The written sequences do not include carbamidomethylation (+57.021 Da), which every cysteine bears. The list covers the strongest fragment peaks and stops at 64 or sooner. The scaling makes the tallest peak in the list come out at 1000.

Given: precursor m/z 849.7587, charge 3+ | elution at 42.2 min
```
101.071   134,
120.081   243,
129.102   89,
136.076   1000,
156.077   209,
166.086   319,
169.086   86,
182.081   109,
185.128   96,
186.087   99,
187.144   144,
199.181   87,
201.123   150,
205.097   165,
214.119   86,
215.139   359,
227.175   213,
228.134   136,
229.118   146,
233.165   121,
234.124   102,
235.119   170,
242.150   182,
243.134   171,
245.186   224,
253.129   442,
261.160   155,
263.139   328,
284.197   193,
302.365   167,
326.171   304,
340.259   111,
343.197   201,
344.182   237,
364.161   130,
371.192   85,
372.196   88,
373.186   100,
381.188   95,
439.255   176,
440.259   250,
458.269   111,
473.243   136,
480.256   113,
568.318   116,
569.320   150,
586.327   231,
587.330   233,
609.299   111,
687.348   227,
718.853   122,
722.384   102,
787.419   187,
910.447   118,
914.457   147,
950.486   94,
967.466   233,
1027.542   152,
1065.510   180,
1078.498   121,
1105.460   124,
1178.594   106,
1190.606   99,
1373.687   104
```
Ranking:
  ITLQGGTQDIYYVQGGMLEVQPH (0.99)
PTMs: none | Backbone bonds with an ion: 12 of 22 | Species: Legionella pneumophila | Order not fixed by the main ion series: I1-T2, L3-D9, Y12-Q14, G16-M17
Ion assignments: imm Q = 101.071, imm Y = 136.076, y1 = 156.077, a2 = 187.144, b2 = 215.139, y2-H2O = 235.119, y2 = 253.129, int TLQ = 343.197, y3-NH3 = 364.161, y3 = 381.188, b4-NH3 = 439.255, int MLEV = 473.243, y4 = 480.256, y5 = 609.299, y6 = 722.384, y8 = 910.447, b9 = 914.457, y9 = 967.466, b10 = 1027.542, y10-NH3 = 1078.498, b11 = 1190.606

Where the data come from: The sample comes from Legionella pneumophila. Digestion enzyme: trypsin. Precursors were fragmented using HCD; instrument: Q Exactive.